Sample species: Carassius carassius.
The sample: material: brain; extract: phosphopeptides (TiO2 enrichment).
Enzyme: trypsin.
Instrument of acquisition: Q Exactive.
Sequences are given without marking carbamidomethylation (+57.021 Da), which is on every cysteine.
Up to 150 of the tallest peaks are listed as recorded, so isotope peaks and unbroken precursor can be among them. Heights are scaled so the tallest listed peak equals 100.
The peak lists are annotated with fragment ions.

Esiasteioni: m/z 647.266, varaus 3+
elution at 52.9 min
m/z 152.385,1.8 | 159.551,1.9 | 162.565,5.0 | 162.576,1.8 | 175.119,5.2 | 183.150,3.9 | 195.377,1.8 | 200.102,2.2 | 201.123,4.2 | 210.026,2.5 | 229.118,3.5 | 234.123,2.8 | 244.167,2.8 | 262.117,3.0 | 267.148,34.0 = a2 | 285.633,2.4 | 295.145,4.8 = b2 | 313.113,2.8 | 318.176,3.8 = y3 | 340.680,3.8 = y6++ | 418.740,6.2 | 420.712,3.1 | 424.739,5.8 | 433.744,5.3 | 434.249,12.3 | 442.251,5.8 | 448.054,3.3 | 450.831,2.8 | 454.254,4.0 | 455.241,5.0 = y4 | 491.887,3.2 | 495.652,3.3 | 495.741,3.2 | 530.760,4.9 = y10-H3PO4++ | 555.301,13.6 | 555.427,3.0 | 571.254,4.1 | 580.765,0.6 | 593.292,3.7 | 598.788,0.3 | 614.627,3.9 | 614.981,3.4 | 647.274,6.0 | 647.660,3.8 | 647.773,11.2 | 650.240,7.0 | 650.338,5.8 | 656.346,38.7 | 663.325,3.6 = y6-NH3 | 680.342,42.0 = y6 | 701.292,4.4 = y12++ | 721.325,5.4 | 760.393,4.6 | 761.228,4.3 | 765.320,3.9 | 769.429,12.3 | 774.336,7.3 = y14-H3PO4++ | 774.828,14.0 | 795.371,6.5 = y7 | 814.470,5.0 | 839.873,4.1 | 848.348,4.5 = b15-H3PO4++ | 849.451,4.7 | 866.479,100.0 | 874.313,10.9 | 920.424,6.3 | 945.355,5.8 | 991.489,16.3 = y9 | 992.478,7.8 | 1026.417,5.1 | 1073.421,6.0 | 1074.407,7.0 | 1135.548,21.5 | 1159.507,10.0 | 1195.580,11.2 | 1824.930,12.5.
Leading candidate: FFDENES(ph)PVDPQHGNK
Conf.: near certain
Could also be: n/a
Modifications: phosphorylation on S7
Chemical formula: C81H115N22O32P
Calculated mass: 1938.7785 Da
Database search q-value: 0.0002
Order not shown by the fragments: D3-E4, N5-S7, P8-V9, P11-Q12, G14-K16